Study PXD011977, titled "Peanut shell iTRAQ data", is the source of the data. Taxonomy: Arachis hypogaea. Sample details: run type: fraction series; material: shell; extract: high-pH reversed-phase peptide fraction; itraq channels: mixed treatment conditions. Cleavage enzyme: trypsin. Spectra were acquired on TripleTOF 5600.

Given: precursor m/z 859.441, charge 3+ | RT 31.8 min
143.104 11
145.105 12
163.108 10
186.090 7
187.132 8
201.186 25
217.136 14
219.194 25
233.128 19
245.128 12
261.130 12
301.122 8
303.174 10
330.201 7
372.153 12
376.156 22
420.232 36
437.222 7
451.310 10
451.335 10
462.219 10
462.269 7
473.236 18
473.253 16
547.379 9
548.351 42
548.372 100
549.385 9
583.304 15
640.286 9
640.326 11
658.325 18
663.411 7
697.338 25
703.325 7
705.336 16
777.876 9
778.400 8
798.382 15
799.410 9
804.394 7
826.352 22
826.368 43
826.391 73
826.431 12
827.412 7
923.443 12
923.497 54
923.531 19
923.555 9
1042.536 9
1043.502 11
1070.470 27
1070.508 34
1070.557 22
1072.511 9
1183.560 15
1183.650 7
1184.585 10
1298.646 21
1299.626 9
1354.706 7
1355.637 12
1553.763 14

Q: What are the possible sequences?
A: {"[+304.2054]-DYGGEPFIDGQAVPYDPK[+304.2054]": 0.95}

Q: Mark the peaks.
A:
| m/z | ion |
|---|---|
| 372.153 | int(DGQA) |
| 420.232 | b1 |
| 451.310 | y1 |
| 462.269 | y5²⁺ |
| 548.372 | y2 |
| 583.304 | b2 |
| 640.326 | b3 |
| 658.325 | int(PFIDGQ) |
| 663.411 | y3 |
| 697.338 | b4 |
| 826.391 | b5 |
| 923.443 | b6 |
| 923.531 | y5 |
| 1070.508 | b7 |
| 1298.646 | b9 |
| 1355.637 | b10 |

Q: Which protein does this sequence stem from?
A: MORF/ORRM1/DAG-like MORF domain-containing protein (Ahy_B04g069117, A0A444ZBR6), residues 185 to 202.